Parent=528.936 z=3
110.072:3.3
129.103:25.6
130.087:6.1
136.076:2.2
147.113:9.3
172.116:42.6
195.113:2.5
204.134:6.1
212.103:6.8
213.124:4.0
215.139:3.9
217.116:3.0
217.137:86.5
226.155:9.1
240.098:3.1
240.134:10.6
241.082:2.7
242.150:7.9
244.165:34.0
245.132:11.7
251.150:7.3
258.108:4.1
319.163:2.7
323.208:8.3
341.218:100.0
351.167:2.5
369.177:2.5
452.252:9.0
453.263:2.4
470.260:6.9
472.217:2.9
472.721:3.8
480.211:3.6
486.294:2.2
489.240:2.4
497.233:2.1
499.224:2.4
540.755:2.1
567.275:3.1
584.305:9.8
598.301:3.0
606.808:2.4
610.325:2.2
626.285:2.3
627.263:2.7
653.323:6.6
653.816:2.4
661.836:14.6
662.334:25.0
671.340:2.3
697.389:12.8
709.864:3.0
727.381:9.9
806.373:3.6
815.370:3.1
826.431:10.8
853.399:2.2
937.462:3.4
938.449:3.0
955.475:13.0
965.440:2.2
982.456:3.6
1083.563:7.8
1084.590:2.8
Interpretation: MLQEKQ[Deamidated]ELNEPPK (prob. 0.99)
Formula: C68H113N17O24S
Monoisotopic mass: 1583.7865 Da
Share of listed intensity explained: 69%
Bonds covered: 12 of 12
From protein: PDZ and LIM domain protein 1 (PDLIM1, O00151)
Taxon: Homo sapiens
Precursor neutral mass: 1583.786 Da
Peak labels: 341.218: y3, 217.137: a2, 244.165: y2, 129.103: y1-H2O, 661.836: y11-H2O++, 955.475: y8, 697.389: y6, 245.132: b2, 826.431: y7, 727.381: y12++, 584.305: y5, 147.113: y1, 226.155: y2-H2O, 452.252: y4-H2O, 323.208: y3-H2O, 242.150: int(LQ), 1083.563: y9, 470.260: y4, 130.087: y1-NH3, 258.108: int(QE), 937.462: y8-H2O, 240.098: int(QE-H2O), 567.275: y5-NH3, 598.301: y10-NH3++, 938.449: y8-NH3, 195.113: int(PP), 606.808: y10++

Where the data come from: Source species: Homo sapiens. The enzyme used for digestion was trypsin. Fragmentation was carried out by HCD.